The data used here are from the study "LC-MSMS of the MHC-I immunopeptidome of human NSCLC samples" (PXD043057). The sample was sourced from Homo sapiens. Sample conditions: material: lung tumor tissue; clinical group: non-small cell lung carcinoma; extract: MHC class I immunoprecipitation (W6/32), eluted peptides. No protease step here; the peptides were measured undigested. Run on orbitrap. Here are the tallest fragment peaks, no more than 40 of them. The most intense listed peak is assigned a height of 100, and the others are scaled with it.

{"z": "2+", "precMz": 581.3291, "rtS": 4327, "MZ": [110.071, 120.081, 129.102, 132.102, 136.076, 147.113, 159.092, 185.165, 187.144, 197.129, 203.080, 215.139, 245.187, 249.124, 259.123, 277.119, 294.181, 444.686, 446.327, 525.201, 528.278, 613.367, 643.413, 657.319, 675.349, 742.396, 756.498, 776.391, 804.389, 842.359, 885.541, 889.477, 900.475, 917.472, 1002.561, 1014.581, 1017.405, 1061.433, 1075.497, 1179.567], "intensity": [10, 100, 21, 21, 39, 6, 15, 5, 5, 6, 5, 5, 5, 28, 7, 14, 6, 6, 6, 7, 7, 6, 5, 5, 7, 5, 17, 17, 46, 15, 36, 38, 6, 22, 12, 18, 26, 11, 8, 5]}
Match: FEEIREILL
Reliability: firm, 99%
Competing matches: none close
Modified residues: none; Chemical formula: C54H88N12O16; Calculated monoisotopic mass: 1160.6441 Da; Mass error: -0.4 ppm; Matched intensity: 61%; Bond coverage: 8 of 8; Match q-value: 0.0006; Protein match: T-complex protein 11-like protein 2 (TCP11L2, Q8N4U5); Species: Homo sapiens
Peak annotations: immonium F at 120.08, y1 at 132.10, y2 at 245.19, a2 at 249.12, b2 at 277.12, internal-EEIR at 528.28, y5 at 643.41, b5 at 675.35, y6 at 756.50, a6 at 776.39, b6 at 804.39, y7 at 885.54, a7 at 889.48, b7 at 917.47, y8 at 1014.58